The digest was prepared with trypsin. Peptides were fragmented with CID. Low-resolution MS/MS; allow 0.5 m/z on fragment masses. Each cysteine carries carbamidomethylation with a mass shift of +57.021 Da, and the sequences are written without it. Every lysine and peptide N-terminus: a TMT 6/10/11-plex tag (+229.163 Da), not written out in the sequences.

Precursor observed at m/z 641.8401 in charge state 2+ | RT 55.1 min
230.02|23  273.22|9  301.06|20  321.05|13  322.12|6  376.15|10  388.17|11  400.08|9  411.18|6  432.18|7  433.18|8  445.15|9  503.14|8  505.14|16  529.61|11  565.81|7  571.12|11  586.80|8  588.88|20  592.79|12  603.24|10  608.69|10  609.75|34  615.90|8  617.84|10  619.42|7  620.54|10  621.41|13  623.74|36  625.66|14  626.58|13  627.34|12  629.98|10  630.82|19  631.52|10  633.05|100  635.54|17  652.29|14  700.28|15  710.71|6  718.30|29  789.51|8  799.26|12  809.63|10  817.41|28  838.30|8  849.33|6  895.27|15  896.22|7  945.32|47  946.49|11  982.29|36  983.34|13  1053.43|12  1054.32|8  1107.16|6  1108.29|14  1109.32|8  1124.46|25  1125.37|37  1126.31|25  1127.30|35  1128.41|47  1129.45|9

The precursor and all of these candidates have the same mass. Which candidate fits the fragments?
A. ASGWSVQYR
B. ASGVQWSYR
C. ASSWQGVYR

A = ASGWSVQYR. Matches (b and y ions) = 12 for A, 8 for B and 7 for C.

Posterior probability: 0.99
Explained peaks: {"y5": 652.29, "y6": 838.30, "y7": 895.27, "y8": 982.29, "b1": 301.06, "b2": 388.17, "b3": 445.15, "b5": 718.30, "b6": 817.41, "b7": 945.32, "b8": 1108.29, "y2-NH3": 321.05, "b5-H2O": 700.28, "b6-H2O": 799.26, "a1": 273.22, "parent-H2O(2+)": 633.05, "y7 M+1": 896.22, "b7 M+1": 946.49, "y8 M+1": 983.34, "b8 M+1": 1109.32}